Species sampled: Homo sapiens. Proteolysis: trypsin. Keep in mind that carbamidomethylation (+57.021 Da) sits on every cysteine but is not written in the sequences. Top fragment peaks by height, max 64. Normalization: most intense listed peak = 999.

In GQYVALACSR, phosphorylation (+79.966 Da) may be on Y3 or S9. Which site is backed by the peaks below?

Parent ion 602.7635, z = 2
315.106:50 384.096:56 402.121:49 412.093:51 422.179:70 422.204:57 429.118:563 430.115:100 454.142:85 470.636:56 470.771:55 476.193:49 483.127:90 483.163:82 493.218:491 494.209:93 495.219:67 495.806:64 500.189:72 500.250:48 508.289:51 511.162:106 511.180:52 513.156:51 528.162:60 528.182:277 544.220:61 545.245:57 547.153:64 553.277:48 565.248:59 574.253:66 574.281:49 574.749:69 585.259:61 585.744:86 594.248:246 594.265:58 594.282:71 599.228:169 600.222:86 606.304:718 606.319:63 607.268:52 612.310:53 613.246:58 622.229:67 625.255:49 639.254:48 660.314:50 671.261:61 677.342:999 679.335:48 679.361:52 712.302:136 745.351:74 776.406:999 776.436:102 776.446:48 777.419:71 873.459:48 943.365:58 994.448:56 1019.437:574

Looking at y5 at 606.304, y6 at 677.342 and y7 at 776.406, the match is with Y3, not with S9. Y3 bears the modification, and the peptide is GQY(ph)VALACSR.

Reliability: very strong, 99%
Labelled peaks:
422.18 y3 +CSR
493.22 y4 +A
606.30 y5 +L
677.34 y6 +A
776.41 y7 +V
1019.44 y8 +Y(ph)
574.25 y9^2+ +Q
429.12 b3 +GQY(ph)
528.18 b4 +V
599.23 b5 +A
712.30 b6 +L
943.37 b8 +AC
476.19 y4-NH3
660.31 y6-NH3
565.25 y9-H2O^2+
412.09 b3-NH3
511.16 b4-NH3
500.19 a4
594.25 p-NH3^2+
574.75 y9^2+ isotope